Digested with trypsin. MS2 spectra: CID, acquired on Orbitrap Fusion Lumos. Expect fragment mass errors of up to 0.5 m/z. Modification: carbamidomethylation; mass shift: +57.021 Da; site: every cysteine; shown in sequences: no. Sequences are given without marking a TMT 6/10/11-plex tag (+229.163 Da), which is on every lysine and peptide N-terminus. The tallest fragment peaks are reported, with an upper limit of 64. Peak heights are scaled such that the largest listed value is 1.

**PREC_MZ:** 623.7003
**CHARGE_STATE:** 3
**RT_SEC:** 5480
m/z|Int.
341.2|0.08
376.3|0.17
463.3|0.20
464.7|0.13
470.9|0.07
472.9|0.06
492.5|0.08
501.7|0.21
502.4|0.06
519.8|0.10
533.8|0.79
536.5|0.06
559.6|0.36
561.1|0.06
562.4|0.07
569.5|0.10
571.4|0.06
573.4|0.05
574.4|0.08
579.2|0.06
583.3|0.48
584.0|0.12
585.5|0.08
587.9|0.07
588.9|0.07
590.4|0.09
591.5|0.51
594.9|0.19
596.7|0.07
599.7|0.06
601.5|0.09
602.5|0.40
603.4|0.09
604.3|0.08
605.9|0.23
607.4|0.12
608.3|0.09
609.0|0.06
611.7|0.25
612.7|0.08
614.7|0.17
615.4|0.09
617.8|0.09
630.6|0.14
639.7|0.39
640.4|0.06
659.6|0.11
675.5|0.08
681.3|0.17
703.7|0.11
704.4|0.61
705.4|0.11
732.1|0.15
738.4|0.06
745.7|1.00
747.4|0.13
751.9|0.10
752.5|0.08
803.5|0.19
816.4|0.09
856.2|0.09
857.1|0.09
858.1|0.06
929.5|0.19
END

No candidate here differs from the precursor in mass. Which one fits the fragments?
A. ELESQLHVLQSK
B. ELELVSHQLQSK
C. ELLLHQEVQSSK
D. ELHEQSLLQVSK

Best fit: A
Matched ions (b and y): 14 for A, 10 for B, 6 for C and 12 for D.

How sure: 99%
Labelled peaks: [(376.3, "y1"), (463.3, "y2"), (470.9, "y6 2+"), (533.8, "b7 2+"), (583.3, "b8 2+ or b3-H2O"), (591.5, "y8 2+"), (617.8, "precursor-H2O 3+"), (639.7, "b9 2+"), (704.4, "y4"), (705.4, "y4 isotope"), (738.4, "b11-H2O 2+"), (747.4, "b11 2+"), (803.5, "y5"), (816.4, "b5"), (929.5, "b6")]